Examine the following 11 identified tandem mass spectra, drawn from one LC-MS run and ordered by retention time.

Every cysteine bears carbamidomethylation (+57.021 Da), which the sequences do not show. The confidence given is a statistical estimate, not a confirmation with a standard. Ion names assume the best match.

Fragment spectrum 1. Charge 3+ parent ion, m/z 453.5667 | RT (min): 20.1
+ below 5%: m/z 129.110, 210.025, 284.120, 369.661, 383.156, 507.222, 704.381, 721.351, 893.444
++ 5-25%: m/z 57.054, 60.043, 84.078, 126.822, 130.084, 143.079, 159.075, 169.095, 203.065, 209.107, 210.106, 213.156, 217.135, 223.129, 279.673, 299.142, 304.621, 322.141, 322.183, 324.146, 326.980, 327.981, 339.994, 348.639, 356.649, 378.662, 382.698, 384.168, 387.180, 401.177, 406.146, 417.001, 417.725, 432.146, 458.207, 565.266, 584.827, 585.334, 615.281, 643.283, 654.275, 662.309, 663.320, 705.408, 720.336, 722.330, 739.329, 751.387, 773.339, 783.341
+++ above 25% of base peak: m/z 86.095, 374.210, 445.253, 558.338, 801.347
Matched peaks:
374.210,y3
445.253,y4
223.129,y4 2+
558.338,y5
279.673,y5 2+
643.283,b5
322.141,b5 2+
801.347,b7
401.177,b7 2+
356.649,b6-H2O 2+
783.341,b7-H2O
159.075,int(SA)
86.095,Imm-L/I
Ranked matches:
#1 FEHTQSAIAAQR: fairly confident, 90%
Mods: none; Precursor error: +3.2 ppm; Intensity explained: 47%; Cleavages seen: 4 of 11; Protein match: RNA-binding protein 39 (L484_008358, W9S5F8); Location: 435-446; Residues whose order the peaks leave open: F1-Q5, S6-A7, A10-R12

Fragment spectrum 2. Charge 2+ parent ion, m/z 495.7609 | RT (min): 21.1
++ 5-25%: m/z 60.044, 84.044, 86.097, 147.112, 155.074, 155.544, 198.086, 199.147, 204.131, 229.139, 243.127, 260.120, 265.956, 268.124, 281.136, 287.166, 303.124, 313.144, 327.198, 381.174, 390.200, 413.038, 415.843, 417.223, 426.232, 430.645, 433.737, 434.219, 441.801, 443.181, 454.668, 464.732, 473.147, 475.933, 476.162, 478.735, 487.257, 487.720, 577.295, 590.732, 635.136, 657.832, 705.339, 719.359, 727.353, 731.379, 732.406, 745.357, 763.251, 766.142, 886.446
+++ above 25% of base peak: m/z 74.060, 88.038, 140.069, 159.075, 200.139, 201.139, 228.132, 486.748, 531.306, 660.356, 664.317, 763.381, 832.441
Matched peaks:
147.112,y1
204.131,y2
531.306,y5
660.356,y6
731.379,y7
832.441,y8
159.075,b2
260.120,b3
886.446,y9-NH3
313.144,b4-H2O
60.044,a1
486.748,precursor-H2O 2+
74.060,Imm-T
84.044,Imm-E-H2O
86.097,Imm-L/I
88.038,Imm-D
Ranked matches:
#1 SATAEVIDGK: fairly confident, 85%
#2 something else: doubtful, 15%
Mods: none; Precursor error: +4.3 ppm; Intensity explained: 29%; Cleavages seen: 6 of 9; Protein match: Bifunctional protein FolD (L484_006559, W9RX84); Location: 75-84; Residues whose order the peaks leave open: S1-A2, V6-D8

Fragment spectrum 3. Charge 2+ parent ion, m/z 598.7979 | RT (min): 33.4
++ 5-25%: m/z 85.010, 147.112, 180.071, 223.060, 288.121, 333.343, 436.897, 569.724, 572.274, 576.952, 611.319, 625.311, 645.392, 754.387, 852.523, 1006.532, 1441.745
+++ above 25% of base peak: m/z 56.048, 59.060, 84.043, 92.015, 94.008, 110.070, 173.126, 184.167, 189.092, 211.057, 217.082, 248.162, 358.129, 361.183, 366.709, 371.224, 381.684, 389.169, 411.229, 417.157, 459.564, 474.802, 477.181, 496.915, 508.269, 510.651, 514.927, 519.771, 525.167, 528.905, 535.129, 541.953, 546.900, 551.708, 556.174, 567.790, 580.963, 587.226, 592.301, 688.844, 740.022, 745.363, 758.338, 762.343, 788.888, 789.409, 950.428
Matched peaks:
147.112,y1
248.162,y2
625.311,y5
381.684,y6 2+
519.771,y8 2+
572.274,b5
745.363,y6-NH3
110.070,Imm-H
Ranked matches:
#1 ASYIHYVDTK: fairly confident, 85%
#2 something else: doubtful, 15%
Mods: none; Precursor error: -5.1 ppm; Intensity explained: 14%; Cleavages seen: 5 of 9; Protein match: Mitochondrial outer membrane protein porin 4 (L484_001184, W9T279); Location: 256-265; Residues whose order the peaks leave open: A1-S2, Y3-I4, Y6-D8

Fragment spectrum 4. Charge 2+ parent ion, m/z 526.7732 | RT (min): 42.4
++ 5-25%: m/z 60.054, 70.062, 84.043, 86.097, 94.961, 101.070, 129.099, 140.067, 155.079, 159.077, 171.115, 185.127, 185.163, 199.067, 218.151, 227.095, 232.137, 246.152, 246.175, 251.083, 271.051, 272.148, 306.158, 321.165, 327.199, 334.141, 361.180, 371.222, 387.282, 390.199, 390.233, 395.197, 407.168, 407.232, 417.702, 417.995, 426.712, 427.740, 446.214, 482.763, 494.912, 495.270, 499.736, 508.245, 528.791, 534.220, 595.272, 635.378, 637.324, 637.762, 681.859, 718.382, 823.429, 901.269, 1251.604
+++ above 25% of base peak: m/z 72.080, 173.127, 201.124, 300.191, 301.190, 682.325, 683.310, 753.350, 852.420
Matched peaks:
361.180,y3
508.245,y4
595.272,y5
682.325,y6
753.350,y7
852.420,y8
426.712,y8 2+
201.124,b2
300.191,b3
371.222,b4
417.702,y8-H2O 2+
173.127,a2
159.077,int(AS)
334.141,int(FAD)
72.080,Imm-V
86.097,Imm-L/I
Ranked matches:
#1 SLVASSFADR: confident, 99%
Mods: none; Precursor error: +1.9 ppm; Intensity explained: 51%; Cleavages seen: 6 of 9; Protein match: acetylornithine transaminase (L484_016256, W9R2Z0); Location: 130-139; Residues whose order the peaks leave open: S1-L2, A8-R10

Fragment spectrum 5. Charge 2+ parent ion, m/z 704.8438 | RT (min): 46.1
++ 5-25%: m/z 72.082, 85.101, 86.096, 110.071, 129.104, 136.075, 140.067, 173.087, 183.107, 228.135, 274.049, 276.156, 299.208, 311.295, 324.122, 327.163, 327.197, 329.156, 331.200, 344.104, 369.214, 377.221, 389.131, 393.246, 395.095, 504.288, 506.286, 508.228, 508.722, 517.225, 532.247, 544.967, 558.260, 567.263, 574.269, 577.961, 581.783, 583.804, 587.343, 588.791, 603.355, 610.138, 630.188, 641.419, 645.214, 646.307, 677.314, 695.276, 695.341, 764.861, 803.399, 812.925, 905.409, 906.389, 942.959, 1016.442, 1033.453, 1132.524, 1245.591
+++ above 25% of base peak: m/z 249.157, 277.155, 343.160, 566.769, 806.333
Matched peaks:
276.156,y2
646.307,y6
806.333,y7
905.409,y8
1033.453,y9
517.225,y9 2+
1132.524,y10
566.769,y10 2+
1245.591,y11
277.155,b2
504.288,b4
603.355,b5
129.104,y1-H2O
1016.442,y9-NH3
508.228,y9-H2O 2+
508.722,y9-NH3 2+
558.260,y10-NH3 2+
249.157,a2
228.135,int(VQ)
72.082,Imm-V
86.096,Imm-L/I
136.075,Imm-Y
Ranked matches:
#1 YIVQVCAPDSEK: confident, 99%
Mods: only the fixed ones; Precursor error: +1.9 ppm; Intensity explained: 53%; Cleavages seen: 7 of 11; Protein match: 5'-nucleotidase surE (L484_004451, W9QLZ8); Location: 40-51; Residues whose order the peaks leave open: A7-S10, E11-K12

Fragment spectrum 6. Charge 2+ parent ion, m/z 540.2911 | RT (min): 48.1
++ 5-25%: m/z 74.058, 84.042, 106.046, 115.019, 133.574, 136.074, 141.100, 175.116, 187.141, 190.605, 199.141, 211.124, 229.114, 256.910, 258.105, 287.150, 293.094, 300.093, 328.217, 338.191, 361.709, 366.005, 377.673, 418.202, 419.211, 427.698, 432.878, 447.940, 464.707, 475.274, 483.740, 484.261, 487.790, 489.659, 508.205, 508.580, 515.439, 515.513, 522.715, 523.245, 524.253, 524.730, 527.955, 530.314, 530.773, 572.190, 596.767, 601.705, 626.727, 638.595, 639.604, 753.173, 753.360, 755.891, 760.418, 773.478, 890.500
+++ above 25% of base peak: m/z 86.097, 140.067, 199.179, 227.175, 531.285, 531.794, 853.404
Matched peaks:
175.116,y1
483.740,y8 2+
227.175,b2
328.217,b3
199.179,a2
74.058,Imm-T
84.042,Imm-E-H2O
86.097,Imm-L/I
136.074,Imm-Y
Ranked matches:
#1 ILTDGYELR: fairly confident, 90%
Mods: none; Precursor error: +1.6 ppm; Intensity explained: 31%; Cleavages seen: 4 of 8; Protein match: Cell division cycle 5-like protein (L484_024515, W9RI03); Location: 721-729; Residues whose order the peaks leave open: D4-L8

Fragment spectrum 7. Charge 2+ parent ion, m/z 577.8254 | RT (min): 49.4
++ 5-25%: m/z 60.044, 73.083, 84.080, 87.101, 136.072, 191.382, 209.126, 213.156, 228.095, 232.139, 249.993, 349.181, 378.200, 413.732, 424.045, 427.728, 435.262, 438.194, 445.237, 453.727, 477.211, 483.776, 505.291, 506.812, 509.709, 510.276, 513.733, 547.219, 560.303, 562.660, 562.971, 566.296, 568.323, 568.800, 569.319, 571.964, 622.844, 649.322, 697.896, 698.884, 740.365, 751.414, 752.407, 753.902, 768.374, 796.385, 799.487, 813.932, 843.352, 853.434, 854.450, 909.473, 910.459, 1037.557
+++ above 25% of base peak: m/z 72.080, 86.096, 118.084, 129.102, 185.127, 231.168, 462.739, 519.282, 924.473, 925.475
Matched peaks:
118.084,y1
231.168,y2
566.296,b6
853.434,b9
924.473,b10
462.739,b10 2+
1037.557,b11
519.282,b11 2+
209.126,b2-NH3
510.276,b11-H2O 2+
185.127,int(IA)
438.194,int(PPGGE)
60.044,Imm-S
72.080,Imm-V
84.080,Imm-K-NH3
86.096,Imm-L/I
73.083,Imm-V isotope
925.475,b10 isotope
Ranked matches:
#1 KPPGGESSIALV: fairly confident, 90%
Mods: none; Precursor error: +1.7 ppm; Intensity explained: 48%; Cleavages seen: 4 of 11; Protein match: DUF4057 domain-containing protein (L484_021568, W9S3B2); Location: 285-296; Residues whose order the peaks leave open: K1-E6, S7-I9

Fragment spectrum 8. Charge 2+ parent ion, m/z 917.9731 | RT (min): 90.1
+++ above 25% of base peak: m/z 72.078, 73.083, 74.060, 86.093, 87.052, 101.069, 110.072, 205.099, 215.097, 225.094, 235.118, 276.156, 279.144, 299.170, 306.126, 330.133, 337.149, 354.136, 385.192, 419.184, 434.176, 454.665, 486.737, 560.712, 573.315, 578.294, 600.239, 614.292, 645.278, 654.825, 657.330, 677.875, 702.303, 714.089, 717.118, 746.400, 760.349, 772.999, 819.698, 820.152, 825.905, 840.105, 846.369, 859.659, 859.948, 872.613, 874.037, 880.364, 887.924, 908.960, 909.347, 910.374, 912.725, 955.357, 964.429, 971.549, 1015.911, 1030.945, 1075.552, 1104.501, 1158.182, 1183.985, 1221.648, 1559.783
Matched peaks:
276.156,y2
971.549,y8
1221.648,y10
225.094,b2
354.136,b3
614.292,b5
1559.783,b13
846.369,b7-H2O
908.960,precursor-H2O 2+
72.078,Imm-V
86.093,Imm-L/I
110.072,Imm-H
Ranked matches:
#1 HSEFISYPISLWVEK: fairly confident, 90%
Mods: none; Precursor error: +0.8 ppm; Intensity explained: 21%; Cleavages seen: 5 of 14; Protein match: Heat shock cognate protein 80 (L484_020213, W9RXY8); Location: 198-212; Residues whose order the peaks leave open: H1-S2, F4-I5, S6-Y7, P8-V13, E14-K15

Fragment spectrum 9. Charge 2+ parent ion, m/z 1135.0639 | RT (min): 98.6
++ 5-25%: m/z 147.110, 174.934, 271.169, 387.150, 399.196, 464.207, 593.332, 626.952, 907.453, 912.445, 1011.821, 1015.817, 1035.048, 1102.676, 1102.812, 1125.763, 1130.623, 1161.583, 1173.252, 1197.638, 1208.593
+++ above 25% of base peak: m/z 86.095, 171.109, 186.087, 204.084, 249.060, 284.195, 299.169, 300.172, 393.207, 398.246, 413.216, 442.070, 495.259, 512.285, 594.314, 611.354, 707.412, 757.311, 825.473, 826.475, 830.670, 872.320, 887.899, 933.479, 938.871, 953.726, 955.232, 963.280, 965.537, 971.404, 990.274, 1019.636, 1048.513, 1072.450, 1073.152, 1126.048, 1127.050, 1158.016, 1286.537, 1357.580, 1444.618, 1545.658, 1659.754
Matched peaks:
757.311,y6
971.404,y8
1072.450,y9
1286.537,y11
1357.580,y12
1444.618,y13
1545.658,y14
186.087,b2
299.169,b3
413.216,b4
512.285,b5
611.354,b6
825.473,b8
1197.638,b12
495.259,b5-NH3
593.332,b6-H2O
594.314,b6-NH3
707.412,b7-NH3
965.537,b10-H2O
1126.048,precursor-H2O 2+
86.095,Imm-L/I
826.475,b8 isotope
Ranked matches:
#1 NAINVVLTSADVTVDGFCMSR: fairly confident, 90%
Mods: only the fixed ones; Precursor error: +11.2 ppm; Intensity explained: 45%; Cleavages seen: 12 of 20; Protein match: Protein EXORDIUM (L484_012731, W9R7W8); Location: 142-162; Residues whose order the peaks leave open: N1-A2, D11-V12, V14-D15, G16-R21

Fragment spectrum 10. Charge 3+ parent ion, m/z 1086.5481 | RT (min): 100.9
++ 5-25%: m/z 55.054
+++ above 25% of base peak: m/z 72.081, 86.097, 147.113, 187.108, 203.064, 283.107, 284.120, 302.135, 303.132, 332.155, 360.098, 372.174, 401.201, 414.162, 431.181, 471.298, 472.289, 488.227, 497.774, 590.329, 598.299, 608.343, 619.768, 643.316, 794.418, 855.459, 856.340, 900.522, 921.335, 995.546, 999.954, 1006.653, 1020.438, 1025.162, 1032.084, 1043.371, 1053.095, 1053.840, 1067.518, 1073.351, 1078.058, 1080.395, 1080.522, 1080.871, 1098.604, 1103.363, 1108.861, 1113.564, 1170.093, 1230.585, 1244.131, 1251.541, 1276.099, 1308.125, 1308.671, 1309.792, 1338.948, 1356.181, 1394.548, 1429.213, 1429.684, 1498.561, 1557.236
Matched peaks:
147.113,y1
471.298,y4
608.343,y5
794.418,y6
497.774,y8 2+
1113.564,y20 2+
1170.093,y21 2+
1429.213,y25 2+
187.108,b2
302.135,b3
401.201,b4
1356.181,y24-NH3 2+
284.120,b3-H2O
1080.522,precursor-H2O 3+
1080.871,precursor-NH3 3+
372.174,int(ELE)
72.081,Imm-V
86.097,Imm-L/I
Ranked matches:
#1 VSDVELEFLTGSDKIDDESALSLWHPNLK: fairly confident, 90%
Mods: none; Precursor error: +2.6 ppm; Intensity explained: 36%; Cleavages seen: 10 of 28; Protein match: fructokinase (L484_003616, W9RP12); Location: 204-232; Residues whose order the peaks leave open: V1-S2, E5-F8, T10-L21, S22-L23, P26-L28

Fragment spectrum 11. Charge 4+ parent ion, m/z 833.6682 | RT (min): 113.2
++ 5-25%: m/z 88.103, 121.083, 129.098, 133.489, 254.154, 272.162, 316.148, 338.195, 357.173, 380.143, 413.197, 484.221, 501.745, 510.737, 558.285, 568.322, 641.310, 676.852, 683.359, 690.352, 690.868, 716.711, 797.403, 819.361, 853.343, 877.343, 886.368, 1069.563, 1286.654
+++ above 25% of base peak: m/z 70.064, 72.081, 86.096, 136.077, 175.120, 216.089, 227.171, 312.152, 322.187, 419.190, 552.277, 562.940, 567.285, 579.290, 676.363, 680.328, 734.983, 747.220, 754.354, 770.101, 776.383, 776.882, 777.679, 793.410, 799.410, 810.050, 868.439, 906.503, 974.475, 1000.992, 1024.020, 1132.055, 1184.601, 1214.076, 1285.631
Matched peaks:
175.120,y1
322.187,y2
552.277,y4
680.328,y5
793.410,y6
906.503,y7
1069.563,y8
1184.601,y9
1285.631,y10
510.737,b10 2+
567.285,b11 2+
690.352,b13 2+
776.383,b15 2+
868.439,b17 2+
579.290,b17 3+
974.475,b19 2+
1024.020,b20 2+
1132.055,b22 2+
501.745,b10-H2O 2+
558.285,b11-H2O 2+
312.152,int(PDV)
316.148,int(DVT)
357.173,int(AGVE)
380.143,int(TDY)
419.190,int(FVGD)
70.064,Imm-P
72.081,Imm-V
86.096,Imm-L/I
136.077,Imm-Y
776.882,b15 2+ isotope
Ranked matches:
#1 RPDAAGVEHSIFVGDLAPDVTDYLLQETFR: confident, 98%
Mods: none; Precursor error: -2.5 ppm; Intensity explained: 59%; Cleavages seen: 15 of 29; Protein match: Polyadenylate-binding protein RBP47B (L484_017881, W9SPF1); Location: 122-151; Residues whose order the peaks leave open: R1-S10, F12-V13, G14-D15, L16-A17, P18-D19, E27-T28

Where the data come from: The sample was prepared from Morus alba. Experimental condition: material: suspension culture cells; extract: total protein, phenol extraction, tryptic digest. The sample was digested using trypsin. MS/MS on 6550 iFunnel Q-TOF LC/MS, fragmentation by CID.